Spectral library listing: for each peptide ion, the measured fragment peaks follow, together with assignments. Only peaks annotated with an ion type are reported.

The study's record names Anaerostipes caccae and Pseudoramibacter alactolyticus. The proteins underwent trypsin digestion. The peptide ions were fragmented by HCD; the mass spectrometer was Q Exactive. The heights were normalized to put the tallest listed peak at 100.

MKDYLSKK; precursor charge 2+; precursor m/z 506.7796
84.081 28 Imm-K-NH3
86.097 11 Imm-L/I
101.108 3 Imm-K
104.053 28 Imm-M
129.102 100 y1-H2O+
130.087 9 y1-NH3+
136.076 3 Imm-Y
147.113 13 y1+
198.125 1 SK-H2O internal
216.134 9 SK internal
243.115 3 b2-NH3+
244.129 2 KD internal
251.103 3 DY-CO internal
260.143 4 b2+
275.209 6 y2+
279.098 6 DY internal
329.218 2 LSK internal
362.243 7 y3+
375.169 5 b3+
392.182 4 DYL internal
432.252 2 y7-H2O++
432.744 4 y7-NH3++
441.257 8 y7++
475.323 4 y4+
497.766 2 precursor-H2O++
520.275 2 KDYL internal
638.388 10 y5+
735.398 4 y6-H2O+
753.414 37 y6+
881.515 11 y7+
Assignment confidence: high

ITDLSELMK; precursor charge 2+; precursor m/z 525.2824
74.061 3 Imm-T
84.081 2 Imm-K-NH3
86.097 100 Imm-L/I
129.102 3 y1-H2O+
130.086 1 y1-NH3+
147.113 5 y1+
187.144 27 a2+
189.087 1 TD-CO internal
197.129 2 b2-H2O+
199.072 1 TD-H2O internal
201.123 3 LS internal
215.139 11 b2+
217.082 6 TD internal
229.118 2 DL internal
278.153 7 y2+
312.155 5 b3-H2O+
330.166 11 b3+
391.237 6 y3+
443.249 2 b4+
445.194 5 DLSE internal
520.281 3 y4+
607.312 10 y5+
641.312 2 b6-H2O+
720.396 9 y6+
817.406 1 y7-H2O+
835.424 28 y7+
918.468 2 y8-H2O+
936.470 26 y8+
Assignment confidence: high

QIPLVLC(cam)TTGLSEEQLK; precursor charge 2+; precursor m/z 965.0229
133.043 7 Imm-C(cam)
147.113 16 y1+
183.150 67 IP-CO internal
211.144 79 IP internal
214.155 76 a2+
217.083 11 SE internal
224.139 16 b2-H2O+
242.149 30 b2+
310.213 77 PLV internal
339.202 14 b3+
423.299 24 IPLV internal
551.359 22 b5+
733.374 39 y6+
844.458 52 y15++
903.479 40 y8+
1004.530 35 y9+
1105.583 59 y10+
1265.614 81 y11+
1378.700 100 y12+
1477.776 31 y13+
1687.909 84 y15+
Assignment confidence: high

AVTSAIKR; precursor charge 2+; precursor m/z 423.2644
60.045 2 Imm-S
72.081 40 Imm-V
74.061 5 Imm-T
84.081 10 Imm-K-NH3
86.097 17 Imm-L/I
143.118 100 a2+
161.093 3 TS-CO internal
171.113 40 b2+
173.129 4 VT-CO internal
175.120 15 y1+
189.088 3 TS internal
201.124 2 VT internal
244.172 5 y4++
254.149 2 b3-H2O+
272.160 5 b3+
287.686 10 y5++
303.212 5 y2+
329.206 4 y6-H2O++
338.211 28 y6++
341.184 2 b4-H2O+
387.744 6 y7++
414.258 6 precursor-H2O++
416.297 7 y3+
487.334 15 y4+
574.367 24 y5+
657.403 4 y6-H2O+
675.414 63 y6+
Assignment confidence: high